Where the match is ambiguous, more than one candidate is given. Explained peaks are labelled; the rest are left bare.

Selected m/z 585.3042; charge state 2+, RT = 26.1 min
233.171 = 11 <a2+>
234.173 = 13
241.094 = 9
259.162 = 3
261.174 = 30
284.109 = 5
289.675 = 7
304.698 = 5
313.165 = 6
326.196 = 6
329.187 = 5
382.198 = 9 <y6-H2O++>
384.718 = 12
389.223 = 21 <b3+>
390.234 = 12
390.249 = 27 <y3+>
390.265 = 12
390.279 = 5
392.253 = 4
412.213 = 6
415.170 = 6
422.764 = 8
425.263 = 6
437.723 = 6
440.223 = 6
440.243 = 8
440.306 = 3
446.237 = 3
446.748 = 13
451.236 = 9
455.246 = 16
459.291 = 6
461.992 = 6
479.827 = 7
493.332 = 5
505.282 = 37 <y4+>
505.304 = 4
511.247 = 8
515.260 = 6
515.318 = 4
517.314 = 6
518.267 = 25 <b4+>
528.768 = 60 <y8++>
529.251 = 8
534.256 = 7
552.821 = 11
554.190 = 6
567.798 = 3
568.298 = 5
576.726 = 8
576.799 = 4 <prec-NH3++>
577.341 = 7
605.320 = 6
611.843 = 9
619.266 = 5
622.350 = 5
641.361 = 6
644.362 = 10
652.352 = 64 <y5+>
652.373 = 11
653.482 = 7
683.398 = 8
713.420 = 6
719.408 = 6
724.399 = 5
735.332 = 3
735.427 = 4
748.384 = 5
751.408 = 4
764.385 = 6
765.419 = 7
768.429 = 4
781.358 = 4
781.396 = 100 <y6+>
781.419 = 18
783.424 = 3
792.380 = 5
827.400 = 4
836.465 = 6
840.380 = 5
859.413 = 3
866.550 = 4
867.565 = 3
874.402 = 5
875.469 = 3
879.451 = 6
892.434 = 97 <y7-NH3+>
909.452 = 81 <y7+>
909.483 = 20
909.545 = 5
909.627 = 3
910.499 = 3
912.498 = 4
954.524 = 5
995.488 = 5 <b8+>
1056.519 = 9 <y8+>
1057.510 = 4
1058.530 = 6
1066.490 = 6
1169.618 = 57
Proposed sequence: LFQEFDSKR
How sure: 0.99
Molecular formula: C53H80N14O16 | Theoretical neutral mass: 1168.5877 Da | Precursor mass error: +5.3 ppm | Explained intensity: 46% | Cleavages seen: 7 of 8

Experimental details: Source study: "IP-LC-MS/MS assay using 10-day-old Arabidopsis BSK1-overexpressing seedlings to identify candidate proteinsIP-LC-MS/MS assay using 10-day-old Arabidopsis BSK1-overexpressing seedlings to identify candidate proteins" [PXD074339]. The sample analysed here came from Arabidopsis thaliana. Recorded for this sample: material: seedlings; time: 10 days; extract: anti-GFP immunoprecipitation. The peptides come from proteins digested with trypsin. The peptide ions were fragmented by CID; the mass spectrometer was timsTOF Pro.